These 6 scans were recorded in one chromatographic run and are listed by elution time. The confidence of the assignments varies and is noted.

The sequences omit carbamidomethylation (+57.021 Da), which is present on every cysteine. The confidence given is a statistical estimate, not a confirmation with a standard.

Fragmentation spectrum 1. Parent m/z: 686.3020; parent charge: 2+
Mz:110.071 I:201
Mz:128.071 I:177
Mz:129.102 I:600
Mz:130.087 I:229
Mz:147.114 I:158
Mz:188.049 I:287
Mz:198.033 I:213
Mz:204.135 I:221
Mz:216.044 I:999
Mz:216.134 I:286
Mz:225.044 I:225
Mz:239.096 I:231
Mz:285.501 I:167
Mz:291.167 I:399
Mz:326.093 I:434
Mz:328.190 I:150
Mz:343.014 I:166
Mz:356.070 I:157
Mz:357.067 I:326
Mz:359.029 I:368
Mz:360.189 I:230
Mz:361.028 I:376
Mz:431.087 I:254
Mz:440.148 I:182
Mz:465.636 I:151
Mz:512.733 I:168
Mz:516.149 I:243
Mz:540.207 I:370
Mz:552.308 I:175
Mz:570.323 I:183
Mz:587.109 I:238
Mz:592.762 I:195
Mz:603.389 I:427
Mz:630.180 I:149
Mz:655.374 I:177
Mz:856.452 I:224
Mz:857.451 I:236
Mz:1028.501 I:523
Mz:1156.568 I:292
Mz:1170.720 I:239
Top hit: none found
Precursor neutral mass: 1370.589 Da

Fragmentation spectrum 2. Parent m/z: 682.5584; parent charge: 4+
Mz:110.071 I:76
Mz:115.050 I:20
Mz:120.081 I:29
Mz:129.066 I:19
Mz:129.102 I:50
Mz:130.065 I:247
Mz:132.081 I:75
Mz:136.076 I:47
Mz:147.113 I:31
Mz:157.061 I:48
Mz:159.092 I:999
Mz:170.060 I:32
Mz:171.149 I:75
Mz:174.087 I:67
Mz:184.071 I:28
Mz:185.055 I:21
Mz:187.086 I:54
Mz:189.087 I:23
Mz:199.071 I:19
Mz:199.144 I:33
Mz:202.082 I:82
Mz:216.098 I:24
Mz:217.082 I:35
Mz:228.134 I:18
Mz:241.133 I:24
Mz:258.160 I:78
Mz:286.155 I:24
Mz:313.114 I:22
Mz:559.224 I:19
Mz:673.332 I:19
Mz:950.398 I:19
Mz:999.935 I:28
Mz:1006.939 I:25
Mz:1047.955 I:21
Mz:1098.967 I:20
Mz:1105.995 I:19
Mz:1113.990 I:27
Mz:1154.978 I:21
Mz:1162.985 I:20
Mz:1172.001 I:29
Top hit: no peptide assigned
Precursor neutral mass: 2726.204 Da

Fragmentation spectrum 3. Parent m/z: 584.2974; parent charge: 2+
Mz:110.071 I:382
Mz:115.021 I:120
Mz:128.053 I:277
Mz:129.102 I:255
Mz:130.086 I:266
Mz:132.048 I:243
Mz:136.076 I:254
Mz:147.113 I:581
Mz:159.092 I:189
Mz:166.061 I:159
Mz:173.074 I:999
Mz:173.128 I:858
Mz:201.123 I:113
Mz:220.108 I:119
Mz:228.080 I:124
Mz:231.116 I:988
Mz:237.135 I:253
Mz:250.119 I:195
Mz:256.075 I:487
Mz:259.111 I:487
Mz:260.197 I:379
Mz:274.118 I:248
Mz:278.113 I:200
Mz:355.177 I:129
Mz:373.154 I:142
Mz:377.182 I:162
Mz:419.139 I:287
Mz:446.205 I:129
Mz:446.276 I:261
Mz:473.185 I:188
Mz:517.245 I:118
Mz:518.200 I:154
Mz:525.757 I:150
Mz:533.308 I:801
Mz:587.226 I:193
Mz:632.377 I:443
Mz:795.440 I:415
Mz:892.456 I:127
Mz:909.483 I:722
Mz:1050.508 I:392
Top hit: no confident match
Precursor neutral mass: 1166.580 Da

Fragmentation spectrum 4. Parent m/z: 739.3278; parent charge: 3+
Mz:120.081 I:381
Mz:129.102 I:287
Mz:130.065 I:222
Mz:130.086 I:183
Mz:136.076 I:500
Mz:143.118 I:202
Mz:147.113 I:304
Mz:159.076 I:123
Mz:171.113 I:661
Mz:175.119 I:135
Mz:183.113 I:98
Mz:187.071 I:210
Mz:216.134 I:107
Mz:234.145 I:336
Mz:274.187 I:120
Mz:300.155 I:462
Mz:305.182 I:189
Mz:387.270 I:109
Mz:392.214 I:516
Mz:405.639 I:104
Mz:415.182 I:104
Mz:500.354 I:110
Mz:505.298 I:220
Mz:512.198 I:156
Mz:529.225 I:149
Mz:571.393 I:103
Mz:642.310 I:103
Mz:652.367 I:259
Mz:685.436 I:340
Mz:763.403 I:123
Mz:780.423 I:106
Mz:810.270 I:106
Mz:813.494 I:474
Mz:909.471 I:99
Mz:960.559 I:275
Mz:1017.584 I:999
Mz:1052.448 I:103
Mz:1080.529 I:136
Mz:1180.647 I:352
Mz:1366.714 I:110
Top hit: no reliable match
Precursor neutral mass: 2214.962 Da

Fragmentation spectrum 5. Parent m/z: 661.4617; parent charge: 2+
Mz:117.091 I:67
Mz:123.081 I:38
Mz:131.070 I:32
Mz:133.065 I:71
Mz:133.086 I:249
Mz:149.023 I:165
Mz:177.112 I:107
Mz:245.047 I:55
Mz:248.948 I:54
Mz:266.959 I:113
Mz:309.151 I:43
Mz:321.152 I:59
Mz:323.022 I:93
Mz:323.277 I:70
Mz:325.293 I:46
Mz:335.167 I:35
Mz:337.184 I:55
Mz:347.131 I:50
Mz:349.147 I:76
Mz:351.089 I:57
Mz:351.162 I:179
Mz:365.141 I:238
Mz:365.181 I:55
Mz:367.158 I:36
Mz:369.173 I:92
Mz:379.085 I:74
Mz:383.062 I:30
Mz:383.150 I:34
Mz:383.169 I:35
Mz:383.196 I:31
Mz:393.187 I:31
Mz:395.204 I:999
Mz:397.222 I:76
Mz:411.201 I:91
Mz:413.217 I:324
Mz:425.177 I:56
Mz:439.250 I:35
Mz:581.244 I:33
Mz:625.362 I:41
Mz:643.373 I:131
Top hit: no reliable match
Precursor neutral mass: 1320.909 Da

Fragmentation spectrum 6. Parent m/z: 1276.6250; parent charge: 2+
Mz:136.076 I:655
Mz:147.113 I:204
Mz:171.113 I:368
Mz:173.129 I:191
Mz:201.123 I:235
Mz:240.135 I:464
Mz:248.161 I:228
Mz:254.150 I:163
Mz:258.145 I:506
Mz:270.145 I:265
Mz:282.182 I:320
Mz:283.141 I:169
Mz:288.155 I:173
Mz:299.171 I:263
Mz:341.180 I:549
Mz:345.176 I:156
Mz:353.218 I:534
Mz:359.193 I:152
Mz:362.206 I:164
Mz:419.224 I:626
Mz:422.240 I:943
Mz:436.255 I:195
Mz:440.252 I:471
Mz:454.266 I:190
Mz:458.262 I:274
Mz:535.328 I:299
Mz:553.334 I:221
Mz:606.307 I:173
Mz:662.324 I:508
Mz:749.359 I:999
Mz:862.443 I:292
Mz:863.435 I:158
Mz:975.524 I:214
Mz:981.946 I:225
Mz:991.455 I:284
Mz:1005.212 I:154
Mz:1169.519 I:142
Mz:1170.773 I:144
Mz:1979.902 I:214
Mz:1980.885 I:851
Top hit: none found
Precursor neutral mass: 2551.235 Da

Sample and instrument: Taxon: Homo sapiens. The study characterises N-glycans occupying variable domain glycosylation sites of B cell receptors from patient-derived follicular lymphoma tumours, with chronic lymphocytic leukemia B cell clones as comparators. Immunoglobulins (IgG and IgM BCRs) were separated on gels and bands were digested and analysed by glycopeptide LC-MS; molecular dynamics relates glycan processing to site accessibility. Gel bands reduced (DTT), alkylated (iodoacetamide), in-gel trypsin digestion, optionally followed by endo Glu-C; C18 nanoHPLC (50 cm) coupled to Orbitrap Exploris 480, DDA Top20 HCD with HexNAc oxonium (204.087) triggered stepped-energy MS2. The sample: material: B cell receptor immunoglobulin (gel band); isotype: IgM. Proteins were proteolysed with trypsin. For these measurements the instrument was Orbitrap Exploris 480.